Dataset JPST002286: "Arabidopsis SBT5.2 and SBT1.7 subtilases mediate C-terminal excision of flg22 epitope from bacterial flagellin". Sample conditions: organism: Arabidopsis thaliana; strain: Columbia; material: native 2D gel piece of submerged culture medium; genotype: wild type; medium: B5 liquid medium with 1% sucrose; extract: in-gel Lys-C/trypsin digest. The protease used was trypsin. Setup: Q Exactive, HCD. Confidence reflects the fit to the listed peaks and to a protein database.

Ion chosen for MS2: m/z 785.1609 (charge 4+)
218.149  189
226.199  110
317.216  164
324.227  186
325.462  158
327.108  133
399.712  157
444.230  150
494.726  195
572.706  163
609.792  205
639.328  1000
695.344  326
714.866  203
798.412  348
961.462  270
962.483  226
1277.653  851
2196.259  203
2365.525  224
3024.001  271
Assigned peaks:
  218.149 y2
  317.216 y3
  324.227 int PLL
  639.328 y13++
  798.412 b7
  961.462 b8
  1277.653 y13
Putative IDs:
- IPSSWVQYYTPLLAIQPPSGHDAADIVAK - toss-up
Observed mass: 3136.614 Da